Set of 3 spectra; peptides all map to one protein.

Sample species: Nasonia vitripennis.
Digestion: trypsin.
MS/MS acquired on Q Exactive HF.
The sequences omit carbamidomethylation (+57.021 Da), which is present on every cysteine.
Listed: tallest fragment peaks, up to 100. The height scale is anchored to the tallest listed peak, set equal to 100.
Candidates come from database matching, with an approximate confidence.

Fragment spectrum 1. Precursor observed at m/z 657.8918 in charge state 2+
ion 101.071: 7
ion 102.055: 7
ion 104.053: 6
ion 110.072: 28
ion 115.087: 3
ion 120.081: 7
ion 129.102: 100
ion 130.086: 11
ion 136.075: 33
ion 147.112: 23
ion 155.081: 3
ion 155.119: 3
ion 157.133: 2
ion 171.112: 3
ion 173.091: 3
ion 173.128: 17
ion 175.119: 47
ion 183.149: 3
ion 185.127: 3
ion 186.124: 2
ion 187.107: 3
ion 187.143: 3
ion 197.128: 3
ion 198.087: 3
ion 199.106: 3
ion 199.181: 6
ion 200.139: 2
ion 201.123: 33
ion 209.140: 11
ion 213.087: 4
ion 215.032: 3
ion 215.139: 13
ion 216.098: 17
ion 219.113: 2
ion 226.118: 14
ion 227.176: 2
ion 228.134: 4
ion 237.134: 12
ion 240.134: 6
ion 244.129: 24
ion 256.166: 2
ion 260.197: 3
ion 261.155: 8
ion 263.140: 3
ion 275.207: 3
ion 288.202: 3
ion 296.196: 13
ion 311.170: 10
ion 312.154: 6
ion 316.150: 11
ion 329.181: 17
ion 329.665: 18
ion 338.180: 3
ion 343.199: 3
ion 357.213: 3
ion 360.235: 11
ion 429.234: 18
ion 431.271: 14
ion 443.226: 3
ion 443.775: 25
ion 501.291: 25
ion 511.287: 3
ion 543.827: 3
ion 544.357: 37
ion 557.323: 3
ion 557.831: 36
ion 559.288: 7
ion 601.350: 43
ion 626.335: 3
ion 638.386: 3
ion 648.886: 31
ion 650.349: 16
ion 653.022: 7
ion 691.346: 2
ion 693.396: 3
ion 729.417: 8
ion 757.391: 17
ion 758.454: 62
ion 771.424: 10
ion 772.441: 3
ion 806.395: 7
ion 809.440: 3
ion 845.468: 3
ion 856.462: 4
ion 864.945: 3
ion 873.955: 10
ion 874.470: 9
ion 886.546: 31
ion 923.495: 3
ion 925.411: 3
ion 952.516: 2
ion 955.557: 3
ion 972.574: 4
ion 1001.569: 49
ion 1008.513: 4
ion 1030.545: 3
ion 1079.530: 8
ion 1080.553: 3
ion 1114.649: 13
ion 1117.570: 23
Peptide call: LSIDKVDLAGKR - 99%
Fragment ions:
m/z 157.133: internal-LA-CO
m/z 173.128: a2
m/z 175.119: y1
m/z 185.127: internal-LA
m/z 186.124: internal-GK
m/z 201.123: b2
m/z 244.129: internal-DK
m/z 296.196: b3-H2O
m/z 316.150: internal-SID
m/z 343.199: internal-DKV
m/z 357.213: internal-IDK
m/z 360.235: y3
m/z 429.234: b4
m/z 431.271: y4
m/z 443.775: y8²⁺
m/z 501.291: y9²⁺
m/z 544.357: y5
m/z 557.323: b5
m/z 557.831: y10²⁺
m/z 601.350: y11²⁺
m/z 638.386: b6-H2O
m/z 648.886: p-H2O²⁺
m/z 758.454: y7
m/z 771.424: b7
m/z 886.546: y8
m/z 955.557: b9
m/z 1001.569: y9
m/z 1114.649: y10

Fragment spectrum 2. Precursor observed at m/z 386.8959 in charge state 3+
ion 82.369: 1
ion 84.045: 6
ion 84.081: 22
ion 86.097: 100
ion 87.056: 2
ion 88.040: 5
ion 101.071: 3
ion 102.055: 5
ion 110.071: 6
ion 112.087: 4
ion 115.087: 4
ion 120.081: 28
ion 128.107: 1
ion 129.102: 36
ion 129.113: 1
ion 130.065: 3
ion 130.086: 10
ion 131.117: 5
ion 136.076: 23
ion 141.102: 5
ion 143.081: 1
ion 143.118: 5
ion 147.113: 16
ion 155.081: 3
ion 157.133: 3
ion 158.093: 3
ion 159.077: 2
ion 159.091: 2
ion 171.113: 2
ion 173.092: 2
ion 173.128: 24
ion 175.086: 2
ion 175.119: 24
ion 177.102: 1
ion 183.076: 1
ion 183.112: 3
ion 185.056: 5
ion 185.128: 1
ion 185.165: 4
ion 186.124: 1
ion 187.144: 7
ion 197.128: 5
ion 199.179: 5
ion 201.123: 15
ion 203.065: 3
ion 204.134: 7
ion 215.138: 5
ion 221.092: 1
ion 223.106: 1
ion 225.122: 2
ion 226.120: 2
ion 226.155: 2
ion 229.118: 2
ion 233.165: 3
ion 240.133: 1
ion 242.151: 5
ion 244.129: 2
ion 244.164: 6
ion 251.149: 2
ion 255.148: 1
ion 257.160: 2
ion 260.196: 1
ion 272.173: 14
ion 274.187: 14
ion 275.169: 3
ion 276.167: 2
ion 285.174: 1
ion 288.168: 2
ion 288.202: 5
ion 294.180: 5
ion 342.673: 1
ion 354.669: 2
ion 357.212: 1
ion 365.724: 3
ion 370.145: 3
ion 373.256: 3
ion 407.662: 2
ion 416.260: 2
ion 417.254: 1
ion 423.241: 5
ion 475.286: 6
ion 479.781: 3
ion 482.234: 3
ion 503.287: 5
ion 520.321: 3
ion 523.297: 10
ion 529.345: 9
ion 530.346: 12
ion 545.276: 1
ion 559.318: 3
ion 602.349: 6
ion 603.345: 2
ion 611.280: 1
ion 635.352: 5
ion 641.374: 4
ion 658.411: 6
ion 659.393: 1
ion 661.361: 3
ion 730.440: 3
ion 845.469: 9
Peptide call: LSIDKVDLAGK - 99%
Fragment ions:
m/z 84.081: immonium K-NH3
m/z 86.097: immonium L/I
m/z 88.040: immonium D
m/z 129.102: y1-H2O
m/z 130.086: y1-NH3
m/z 147.113: y1
m/z 173.128: a2
m/z 183.112: b2-H2O
m/z 186.124: y2-H2O
m/z 201.123: b2
m/z 204.134: y2
m/z 242.151: internal-LAG
m/z 257.160: y3-H2O
m/z 275.169: y3
m/z 357.212: y7-NH3²⁺
m/z 365.724: y7²⁺
m/z 423.241: y8²⁺
m/z 479.781: y9²⁺
m/z 503.287: y5
m/z 523.297: y10²⁺
m/z 602.349: y6
m/z 730.440: y7
m/z 845.469: y8

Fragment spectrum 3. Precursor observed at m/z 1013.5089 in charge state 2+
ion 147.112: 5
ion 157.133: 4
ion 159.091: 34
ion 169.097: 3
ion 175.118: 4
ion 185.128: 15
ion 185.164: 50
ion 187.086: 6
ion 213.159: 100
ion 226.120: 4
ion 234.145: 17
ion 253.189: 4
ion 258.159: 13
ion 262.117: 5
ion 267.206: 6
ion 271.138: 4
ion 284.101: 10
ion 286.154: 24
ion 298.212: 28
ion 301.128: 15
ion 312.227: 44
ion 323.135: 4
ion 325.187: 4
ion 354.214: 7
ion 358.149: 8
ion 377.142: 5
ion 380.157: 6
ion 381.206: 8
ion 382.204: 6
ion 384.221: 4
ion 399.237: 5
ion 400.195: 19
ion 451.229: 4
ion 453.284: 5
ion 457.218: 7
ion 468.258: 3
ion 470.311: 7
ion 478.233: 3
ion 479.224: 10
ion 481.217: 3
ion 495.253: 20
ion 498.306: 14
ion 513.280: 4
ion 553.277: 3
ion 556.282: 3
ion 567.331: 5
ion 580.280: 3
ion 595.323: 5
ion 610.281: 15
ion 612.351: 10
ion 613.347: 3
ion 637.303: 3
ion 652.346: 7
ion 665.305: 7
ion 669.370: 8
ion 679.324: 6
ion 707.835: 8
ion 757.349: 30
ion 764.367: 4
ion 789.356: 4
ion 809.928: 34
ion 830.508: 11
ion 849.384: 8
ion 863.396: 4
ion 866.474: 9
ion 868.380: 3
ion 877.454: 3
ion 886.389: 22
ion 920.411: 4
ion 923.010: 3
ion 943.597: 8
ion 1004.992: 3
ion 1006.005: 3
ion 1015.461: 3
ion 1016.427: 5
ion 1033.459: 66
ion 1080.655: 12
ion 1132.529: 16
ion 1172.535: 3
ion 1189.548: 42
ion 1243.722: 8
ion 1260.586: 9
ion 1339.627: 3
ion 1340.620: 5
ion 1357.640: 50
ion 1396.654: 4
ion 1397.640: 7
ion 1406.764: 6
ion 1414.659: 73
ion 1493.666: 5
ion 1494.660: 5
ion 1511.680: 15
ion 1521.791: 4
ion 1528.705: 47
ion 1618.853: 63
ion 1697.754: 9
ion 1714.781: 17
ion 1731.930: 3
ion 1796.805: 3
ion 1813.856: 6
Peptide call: VIVWNGPAGVFEFDNFSK - 99%
Fragment ions:
m/z 147.112: y1
m/z 159.091: immonium W
m/z 169.097: internal-PA
m/z 185.164: a2
m/z 213.159: b2
m/z 226.120: internal-GPA
m/z 234.145: y2
m/z 258.159: internal-VW-CO
m/z 262.117: internal-NF
m/z 286.154: internal-VW
m/z 301.128: internal-WN
m/z 312.227: b3
m/z 325.187: internal-PAGV
m/z 358.149: internal-WNG
m/z 377.142: internal-FDN
m/z 399.237: internal-IVW
m/z 400.195: internal-VWN
m/z 457.218: internal-VWNG
m/z 470.311: a4
m/z 478.233: y4-NH3
m/z 495.253: y4
m/z 498.306: b4
m/z 513.280: internal-IVWN
m/z 595.323: b5-NH3
m/z 610.281: y5
m/z 612.351: b5
m/z 652.346: b6-NH3
m/z 669.370: b6
m/z 679.324: y12²⁺
m/z 707.835: y13²⁺
m/z 757.349: y6
m/z 849.384: y15-NH3²⁺
m/z 868.380: y7-H2O
m/z 877.454: b9-NH3
m/z 886.389: y7
m/z 1004.992: p-NH3²⁺
m/z 1016.427: y8-NH3
m/z 1033.459: y8
m/z 1132.529: y9
m/z 1189.548: y10
m/z 1260.586: y11
m/z 1339.627: y12-H2O
m/z 1340.620: y12-NH3
m/z 1357.640: y12
m/z 1396.654: y13-H2O
m/z 1397.640: y13-NH3
m/z 1414.659: y13
m/z 1511.680: y14-NH3
m/z 1528.705: y14
m/z 1697.754: y15-NH3
m/z 1714.781: y15
m/z 1813.856: y16

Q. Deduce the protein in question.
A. Phosphoglycerate kinase (A0A7M7LML8).

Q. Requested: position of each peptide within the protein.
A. LSIDKVDLAGK (59-69), LSIDKVDLAGKR (59-70), VIVWNGPAGVFEFDNFSK (384-401).

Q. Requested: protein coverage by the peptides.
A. Coverage: 30 of 468 residues, 6%.